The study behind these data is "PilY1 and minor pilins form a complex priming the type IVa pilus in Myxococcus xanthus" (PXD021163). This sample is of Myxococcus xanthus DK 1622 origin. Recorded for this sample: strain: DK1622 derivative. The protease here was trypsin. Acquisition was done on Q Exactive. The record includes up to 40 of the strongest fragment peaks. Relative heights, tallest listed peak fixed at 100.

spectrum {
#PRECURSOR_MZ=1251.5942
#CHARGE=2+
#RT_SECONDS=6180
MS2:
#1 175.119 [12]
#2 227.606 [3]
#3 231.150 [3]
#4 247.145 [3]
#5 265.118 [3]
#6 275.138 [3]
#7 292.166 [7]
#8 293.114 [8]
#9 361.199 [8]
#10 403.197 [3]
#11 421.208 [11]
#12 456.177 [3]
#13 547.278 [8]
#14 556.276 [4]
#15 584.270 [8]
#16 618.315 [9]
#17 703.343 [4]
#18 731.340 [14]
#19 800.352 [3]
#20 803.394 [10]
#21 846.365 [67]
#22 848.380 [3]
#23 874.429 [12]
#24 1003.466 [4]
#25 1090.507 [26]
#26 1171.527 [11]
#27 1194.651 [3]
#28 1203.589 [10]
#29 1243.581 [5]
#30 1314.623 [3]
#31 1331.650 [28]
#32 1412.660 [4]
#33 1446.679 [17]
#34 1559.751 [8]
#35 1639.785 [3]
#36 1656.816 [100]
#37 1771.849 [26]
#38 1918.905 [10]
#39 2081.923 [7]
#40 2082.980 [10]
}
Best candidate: KYEYFDPIDQLSEAGQAWWR (99%)
Modified residues: none; Calculated monoisotopic mass: 2501.1652 Da; Mass error: +3.5 ppm; Backbone bonds with an ion: 17 of 19; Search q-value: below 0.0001; Species: Myxococcus xanthus
What each peak is: 175.119 -> y1, 361.199 -> y2, 547.278 -> y3, 618.315 -> y4, 803.394 -> y6, 874.429 -> y7, 1003.466 -> y8, 1090.507 -> y9, 1203.589 -> y10, 1331.650 -> y11, 1446.679 -> y12, 1559.751 -> y13, 1656.816 -> y14, 1771.849 -> y15, 1918.905 -> y16, 292.166 -> b2, 421.208 -> b3, 584.270 -> b4, 731.340 -> b5, 846.365 -> b6, 1171.527 -> b9, 1412.660 -> b11, 1314.623 -> y11-NH3, 1639.785 -> y14-NH3, 275.138 -> b2-NH3, 403.197 -> b3-H2O, 556.276 -> a4, 703.343 -> a5, 265.118 -> YE-CO internal, 293.114 -> YE internal, 456.177 -> YEY internal